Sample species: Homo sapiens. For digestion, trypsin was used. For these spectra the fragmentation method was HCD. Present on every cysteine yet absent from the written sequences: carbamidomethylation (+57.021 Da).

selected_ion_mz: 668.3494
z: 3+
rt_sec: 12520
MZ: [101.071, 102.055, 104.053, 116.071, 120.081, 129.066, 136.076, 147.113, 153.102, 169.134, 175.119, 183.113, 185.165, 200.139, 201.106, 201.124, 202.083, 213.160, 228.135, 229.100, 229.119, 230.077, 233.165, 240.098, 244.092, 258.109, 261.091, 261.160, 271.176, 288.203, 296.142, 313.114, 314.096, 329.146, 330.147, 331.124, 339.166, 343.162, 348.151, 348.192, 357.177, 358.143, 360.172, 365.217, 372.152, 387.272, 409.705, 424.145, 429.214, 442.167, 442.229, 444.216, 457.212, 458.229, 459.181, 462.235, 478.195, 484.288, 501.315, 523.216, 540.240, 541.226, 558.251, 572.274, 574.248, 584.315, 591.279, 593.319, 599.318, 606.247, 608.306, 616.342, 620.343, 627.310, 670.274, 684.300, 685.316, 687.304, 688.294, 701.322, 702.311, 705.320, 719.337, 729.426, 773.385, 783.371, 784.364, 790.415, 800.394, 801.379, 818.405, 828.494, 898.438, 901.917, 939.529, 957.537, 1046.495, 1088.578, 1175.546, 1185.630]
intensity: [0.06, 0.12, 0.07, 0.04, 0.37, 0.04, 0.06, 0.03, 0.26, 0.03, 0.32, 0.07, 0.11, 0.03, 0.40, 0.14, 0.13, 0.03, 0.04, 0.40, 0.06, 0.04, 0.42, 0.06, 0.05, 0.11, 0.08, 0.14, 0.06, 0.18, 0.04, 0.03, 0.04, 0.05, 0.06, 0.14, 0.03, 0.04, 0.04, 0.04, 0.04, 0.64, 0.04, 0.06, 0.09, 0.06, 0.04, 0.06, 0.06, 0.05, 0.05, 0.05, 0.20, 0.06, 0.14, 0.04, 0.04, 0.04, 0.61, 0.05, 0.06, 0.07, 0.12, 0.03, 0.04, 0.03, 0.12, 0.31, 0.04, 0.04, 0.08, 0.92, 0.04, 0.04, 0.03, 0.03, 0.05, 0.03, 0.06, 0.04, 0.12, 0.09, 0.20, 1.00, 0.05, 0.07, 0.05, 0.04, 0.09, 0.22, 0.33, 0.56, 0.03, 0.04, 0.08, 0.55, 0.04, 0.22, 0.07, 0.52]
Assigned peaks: 101.071 = imm Q; 102.055 = imm E; 104.053 = imm M; 120.081 = imm F; 175.119 = y1; 183.113 = int IS-H2O; 185.165 = int VI-CO; 200.139 = int QV-CO; 201.106 = int PM-CO; 201.124 = int IS; 202.083 = int SN; 213.160 = int VI; 228.135 = int QV; 229.100 = int PM; 229.119 = int EV; 230.077 = int DN; 233.165 = a2; 240.098 = int EQ-H2O; 244.092 = int NE; 258.109 = int EQ; 261.091 = int ME; 261.160 = b2; 271.176 = y2-NH3; 288.203 = y2; 313.114 = int SNE-H2O; 329.146 = int DNV; 331.124 = int SNE; 339.166 = int EQV-H2O; 343.162 = int IDN; 348.192 = b3; 357.177 = int EQV; 358.143 = int PME; 365.217 = y6++; 372.152 = int NEQ; 387.272 = y3; 442.229 = int VIDN; 457.212 = int VPME; 459.181 = int SNEQ; 462.235 = b4; 484.288 = y4-NH3; 501.315 = y4; 574.248 = b5-NH3; 584.315 = y10-H2O++; 591.279 = b5; 593.319 = y10++; 599.318 = y5-NH3; 616.342 = y5; 701.322 = b6-H2O; 702.311 = b6-NH3; 719.337 = b6; 729.426 = y6; 790.415 = a7; 800.394 = b7-H2O; 801.379 = b7-NH3; 818.405 = b7; 828.494 = y7; 898.438 = b8-NH3; 939.529 = y8-H2O; 957.537 = y8; 1046.495 = b9; 1088.578 = y9; 1175.546 = b10; 1185.630 = y10
Peptide: FISNEQVPMEVIDNVIR [99%]
Elemental formula: C88H143N23O28S
Backbone bonds with an ion: 15 of 16
Protein's organism: Homo sapiens
Residues the ladder does not order: F1-I2